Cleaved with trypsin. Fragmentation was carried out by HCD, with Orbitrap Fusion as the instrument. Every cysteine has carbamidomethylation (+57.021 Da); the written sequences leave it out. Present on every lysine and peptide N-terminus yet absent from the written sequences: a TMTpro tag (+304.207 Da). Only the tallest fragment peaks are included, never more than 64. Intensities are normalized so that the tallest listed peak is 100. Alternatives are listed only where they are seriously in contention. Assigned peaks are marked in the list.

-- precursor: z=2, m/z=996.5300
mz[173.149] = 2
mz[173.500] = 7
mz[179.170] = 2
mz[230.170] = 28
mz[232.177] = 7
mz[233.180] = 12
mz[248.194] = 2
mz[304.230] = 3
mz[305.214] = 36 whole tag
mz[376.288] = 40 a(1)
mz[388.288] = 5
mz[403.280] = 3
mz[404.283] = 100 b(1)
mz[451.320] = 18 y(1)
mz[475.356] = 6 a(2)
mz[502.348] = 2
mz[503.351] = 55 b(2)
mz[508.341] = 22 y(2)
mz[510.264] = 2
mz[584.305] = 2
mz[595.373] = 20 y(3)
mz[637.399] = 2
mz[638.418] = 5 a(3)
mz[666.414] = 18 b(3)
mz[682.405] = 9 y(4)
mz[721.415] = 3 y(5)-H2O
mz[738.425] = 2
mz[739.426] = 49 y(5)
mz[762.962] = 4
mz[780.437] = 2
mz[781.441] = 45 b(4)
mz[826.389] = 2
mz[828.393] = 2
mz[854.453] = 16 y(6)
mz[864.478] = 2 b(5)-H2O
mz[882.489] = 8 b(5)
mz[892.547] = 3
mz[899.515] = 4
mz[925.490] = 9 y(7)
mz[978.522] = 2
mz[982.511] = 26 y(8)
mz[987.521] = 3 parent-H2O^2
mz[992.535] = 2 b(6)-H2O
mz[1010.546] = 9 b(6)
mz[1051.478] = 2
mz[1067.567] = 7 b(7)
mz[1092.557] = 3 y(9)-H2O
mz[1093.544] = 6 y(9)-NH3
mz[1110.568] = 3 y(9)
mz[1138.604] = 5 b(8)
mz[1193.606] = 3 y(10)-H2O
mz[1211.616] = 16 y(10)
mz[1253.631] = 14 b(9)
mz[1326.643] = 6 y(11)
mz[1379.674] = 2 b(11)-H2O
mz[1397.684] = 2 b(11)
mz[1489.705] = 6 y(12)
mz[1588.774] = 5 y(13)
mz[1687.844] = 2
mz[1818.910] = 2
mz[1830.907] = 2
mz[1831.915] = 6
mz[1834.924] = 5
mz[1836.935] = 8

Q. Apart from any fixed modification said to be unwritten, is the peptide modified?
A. The answer is no.

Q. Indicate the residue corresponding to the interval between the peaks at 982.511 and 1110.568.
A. Measured gap 128.057 versus residue mass 128.059: a match to glutamine (Q).

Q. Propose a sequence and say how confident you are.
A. VVYDTQGADGSSGK
Estimated confidence: 99%
Could also be: n/a